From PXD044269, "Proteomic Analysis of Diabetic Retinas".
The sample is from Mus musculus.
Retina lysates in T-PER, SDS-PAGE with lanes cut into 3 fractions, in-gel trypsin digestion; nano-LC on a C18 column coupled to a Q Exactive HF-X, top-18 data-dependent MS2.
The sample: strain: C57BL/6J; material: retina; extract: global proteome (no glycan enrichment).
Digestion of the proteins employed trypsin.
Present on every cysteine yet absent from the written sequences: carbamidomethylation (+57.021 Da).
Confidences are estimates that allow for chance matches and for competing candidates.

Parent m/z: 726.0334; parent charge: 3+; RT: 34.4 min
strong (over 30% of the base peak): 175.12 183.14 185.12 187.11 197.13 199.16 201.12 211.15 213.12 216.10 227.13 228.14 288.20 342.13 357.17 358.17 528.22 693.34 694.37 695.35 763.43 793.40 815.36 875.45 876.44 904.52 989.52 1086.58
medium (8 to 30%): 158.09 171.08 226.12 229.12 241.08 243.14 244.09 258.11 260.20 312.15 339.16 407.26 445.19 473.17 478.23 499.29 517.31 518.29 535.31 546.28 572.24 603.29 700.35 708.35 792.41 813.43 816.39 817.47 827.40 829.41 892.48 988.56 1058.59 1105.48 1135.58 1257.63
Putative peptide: DPEMVKDIINEEEVQFLK (0.90)
Elemental formula: C96H154N22O33S; Theoretical neutral mass: 2175.0769 Da; Cleavages seen: 10 of 17; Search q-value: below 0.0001; Species: Mus musculus
Matched peaks: 260.20 (y2 +LK), 407.26 (y3 +F), 763.43 (y6 +EVQ), 892.48 (y7 +E), 1135.58 (y9 +NE), 342.13 (b3 +DPE), 473.17 (b4 +M), 572.24 (b5 +V), 700.35 (b6 +K), 815.36 (b7 +D), 518.29 (y4-NH3), 875.45 (y7-NH3)